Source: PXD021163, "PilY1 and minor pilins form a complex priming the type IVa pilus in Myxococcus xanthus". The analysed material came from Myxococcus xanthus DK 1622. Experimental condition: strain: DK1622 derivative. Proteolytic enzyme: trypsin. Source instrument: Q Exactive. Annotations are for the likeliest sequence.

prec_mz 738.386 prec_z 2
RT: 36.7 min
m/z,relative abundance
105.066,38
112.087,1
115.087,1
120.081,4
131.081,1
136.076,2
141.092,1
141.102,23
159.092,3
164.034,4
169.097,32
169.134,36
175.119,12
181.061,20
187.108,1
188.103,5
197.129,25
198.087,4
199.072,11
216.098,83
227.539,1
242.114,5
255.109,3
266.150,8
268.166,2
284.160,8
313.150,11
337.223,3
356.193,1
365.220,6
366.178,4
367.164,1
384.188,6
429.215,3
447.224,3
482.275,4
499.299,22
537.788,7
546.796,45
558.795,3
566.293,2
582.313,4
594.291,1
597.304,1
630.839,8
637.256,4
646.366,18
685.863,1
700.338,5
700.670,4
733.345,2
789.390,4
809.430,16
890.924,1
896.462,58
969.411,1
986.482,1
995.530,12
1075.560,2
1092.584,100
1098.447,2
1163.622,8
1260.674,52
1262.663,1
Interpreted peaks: {"175.12": "y1 +R", "499.30": "y4 +PVQ", "646.37": "y5 +F", "809.43": "y6 +Y", "896.46": "y7 +S", "995.53": "y8 +V", "1092.58": "y9 +P", "546.80": "y9^2", "1163.62": "y10 +A", "582.31": "y10^2", "1260.67": "y11 +P", "630.84": "y11^2", "216.10": "b2 +SQ", "313.15": "b3 +P", "384.19": "b4 +A", "482.28": "y4-17", "1075.56": "y9-17", "537.79": "y9-18^2", "685.86": "y12-18^2", "198.09": "b2-18", "199.07": "b2-17", "366.18": "b4-18", "367.16": "b4-17", "188.10": "a2", "356.19": "a4", "141.10": "int PA-28", "169.10": "int PA", "169.13": "int PV-28", "187.11": "int VS", "197.13": "int PV", "266.15": "int PAP", "268.17": "int APV", "284.16": "int PVS", "365.22": "int PAPV", "447.22": "int PVSY", "594.29": "int PVSYF", "112.09": "imm. R-17", "120.08": "imm. F", "136.08": "imm. Y"}
Best match: SQPAPVSYFPVQR (firm, 99%)
Elemental formula: C68H102N18O19
Monoisotopic mass: 1474.7569 Da
Share of listed intensity explained: 85%
Backbone bonds with an ion: 9 of 12
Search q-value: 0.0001
Taxon: Myxococcus xanthus
Measured neutral mass: 1474.757 Da